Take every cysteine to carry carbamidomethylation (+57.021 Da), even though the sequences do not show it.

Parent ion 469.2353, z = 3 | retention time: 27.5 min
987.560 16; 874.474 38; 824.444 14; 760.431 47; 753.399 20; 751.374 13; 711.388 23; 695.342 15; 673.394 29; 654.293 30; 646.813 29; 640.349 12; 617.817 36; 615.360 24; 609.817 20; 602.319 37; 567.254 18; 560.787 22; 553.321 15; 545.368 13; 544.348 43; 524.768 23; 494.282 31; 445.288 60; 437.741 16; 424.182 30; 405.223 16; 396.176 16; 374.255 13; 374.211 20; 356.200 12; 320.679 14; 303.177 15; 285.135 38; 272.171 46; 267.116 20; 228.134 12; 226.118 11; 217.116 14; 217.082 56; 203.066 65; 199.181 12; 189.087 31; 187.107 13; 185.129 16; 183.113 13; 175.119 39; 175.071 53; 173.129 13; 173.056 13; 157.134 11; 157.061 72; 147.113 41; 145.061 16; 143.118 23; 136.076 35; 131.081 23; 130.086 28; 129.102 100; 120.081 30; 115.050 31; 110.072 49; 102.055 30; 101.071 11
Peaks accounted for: [(102.055, "immonium E"), (129.102, "y1-18"), (130.086, "y1-17"), (147.113, "y1"), (175.071, "a2"), (203.066, "b2"), (374.255, "y3"), (437.741, "y8^2"), (445.288, "y4"), (494.282, "y9^2"), (602.319, "y11^2"), (673.394, "y6"), (760.431, "y7"), (874.474, "y8"), (987.560, "y9")]
Assignment: SDSELNSEVAARK - very high, 99%
Formula: C56H96N18O24; Calculated monoisotopic mass: 1404.6845 Da; From protein: Plasma membrane ascorbate-dependent reductase CYBRD1 (CYBRD1, Q53TN4); Protein's organism: Homo sapiens; Neutral mass: 1404.684 Da; Residues whose order the peaks leave open: S1-D2, S3-E4, E8-V9, A11-R12

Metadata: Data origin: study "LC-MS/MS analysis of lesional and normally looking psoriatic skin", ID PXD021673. Species sampled: Homo sapiens. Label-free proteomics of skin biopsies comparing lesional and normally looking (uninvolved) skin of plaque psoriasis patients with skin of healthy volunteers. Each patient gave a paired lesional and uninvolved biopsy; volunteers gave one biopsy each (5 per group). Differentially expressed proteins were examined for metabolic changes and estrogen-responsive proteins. Conditions of this sample: material: healthy skin; clinical group: healthy volunteer. enzyme=trypsin. Fragment spectra were generated by HCD and measured on Q Exactive.